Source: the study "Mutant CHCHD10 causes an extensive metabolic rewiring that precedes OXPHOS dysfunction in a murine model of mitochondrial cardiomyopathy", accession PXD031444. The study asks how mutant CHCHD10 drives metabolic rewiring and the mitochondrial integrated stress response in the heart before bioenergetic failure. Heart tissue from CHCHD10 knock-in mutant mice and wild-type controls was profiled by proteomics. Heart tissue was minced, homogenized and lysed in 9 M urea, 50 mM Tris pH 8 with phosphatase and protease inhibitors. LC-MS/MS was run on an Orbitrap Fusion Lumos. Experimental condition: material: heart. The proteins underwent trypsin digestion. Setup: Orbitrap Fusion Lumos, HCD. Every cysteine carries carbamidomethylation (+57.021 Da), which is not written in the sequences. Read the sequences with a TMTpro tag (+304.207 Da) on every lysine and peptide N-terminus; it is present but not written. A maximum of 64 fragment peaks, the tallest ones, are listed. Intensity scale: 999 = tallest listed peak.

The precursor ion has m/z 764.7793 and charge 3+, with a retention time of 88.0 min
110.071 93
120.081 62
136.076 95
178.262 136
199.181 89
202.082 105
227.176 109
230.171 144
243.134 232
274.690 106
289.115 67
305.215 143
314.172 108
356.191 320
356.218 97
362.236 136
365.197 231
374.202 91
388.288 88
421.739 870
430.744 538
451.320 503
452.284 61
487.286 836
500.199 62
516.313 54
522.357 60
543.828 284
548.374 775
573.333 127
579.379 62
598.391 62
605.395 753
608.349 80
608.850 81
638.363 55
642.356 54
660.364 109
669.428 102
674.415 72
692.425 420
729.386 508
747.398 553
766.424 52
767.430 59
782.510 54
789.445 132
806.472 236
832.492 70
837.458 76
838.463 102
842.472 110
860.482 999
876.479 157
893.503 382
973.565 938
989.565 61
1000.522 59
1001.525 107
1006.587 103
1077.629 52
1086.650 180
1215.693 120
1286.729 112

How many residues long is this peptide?
18 residues in total.

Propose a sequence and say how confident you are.
GPGGSSLLIEALSNSGPK 0.90

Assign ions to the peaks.
internal-LL-CO = 199.181 | internal-SN = 202.082 | internal-LL = 227.176 | internal-IE = 243.134 | y2 2+ = 274.690 | internal-SNS = 289.115 | whole tag = 305.215 | internal-IEA = 314.172 | internal-LIE = 356.218 | b1 = 362.236 | y1 = 451.320 | b3 = 516.313 | y2 = 548.374 | b4 = 573.333 | y3 = 605.395 | b5-H2O = 642.356 | b5 = 660.364 | y4-H2O = 674.415 | y4 = 692.425 | b6-H2O = 729.386 | b6 = 747.398 | y5-NH3 = 789.445 | y5 = 806.472 | a7 = 832.492 | b7-H2O = 842.472 | b7 = 860.482 | y6-NH3 = 876.479 | y6 = 893.503 | b8 = 973.565 | y7-NH3 = 989.565 | y7 = 1006.587 | y8 = 1077.629 | b9 = 1086.650 | b10 = 1215.693 | b11 = 1286.729

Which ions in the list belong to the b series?
b1, b3, b4, b5, b6, b7, b8, b9, b10 and b11.

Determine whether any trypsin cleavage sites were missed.
No missed sites.

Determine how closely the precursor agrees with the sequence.
Expected m/z 764.7733; deviation +7.8 ppm.

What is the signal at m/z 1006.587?
The peak at m/z 1006.587 comes from y7, that is, the last 7 residues (LSNSGPK), charge 1+.